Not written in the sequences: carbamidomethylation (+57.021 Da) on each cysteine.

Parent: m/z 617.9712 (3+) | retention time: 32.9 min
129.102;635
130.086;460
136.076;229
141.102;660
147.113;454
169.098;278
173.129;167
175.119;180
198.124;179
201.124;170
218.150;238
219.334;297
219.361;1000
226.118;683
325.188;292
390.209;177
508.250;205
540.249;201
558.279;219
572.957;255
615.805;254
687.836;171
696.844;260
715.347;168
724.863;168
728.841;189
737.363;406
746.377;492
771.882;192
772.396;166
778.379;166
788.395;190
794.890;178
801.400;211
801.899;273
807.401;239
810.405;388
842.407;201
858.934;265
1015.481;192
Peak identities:
- y(1), 147.113
- y(2), 218.150
- y(9)^2, 540.249
- y(12)^2, 728.841
- y(13)^2, 778.379
- y(14)^2, 842.407
- b(2), 169.098
- y(1)-H2O, 129.102
- y(1)-NH3, 130.086
- y(2)-NH3, 201.124
- y(9)-CH4SO^2, 508.250
- y(12)-CH4SO^2, 696.844
- y(13)-CH4SO^2, 746.377
- y(14)-CH4SO^2, 810.405
- a(2), 141.102
- int PQV, 325.188
- Y immonium, 136.076
Interpretation: APQVYTIPPPKEQM[Oxidation]AK plus a calcium ion in place of two protons (+37.947 Da), site not determined
Certainty: toss-up
Observed mass: 1850.892 Da

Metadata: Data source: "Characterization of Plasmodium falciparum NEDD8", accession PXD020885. The specimen is from Saccharomyces cerevisiae. enzyme=trypsin. MS2 spectra: HCD, acquired on Q Exactive HF.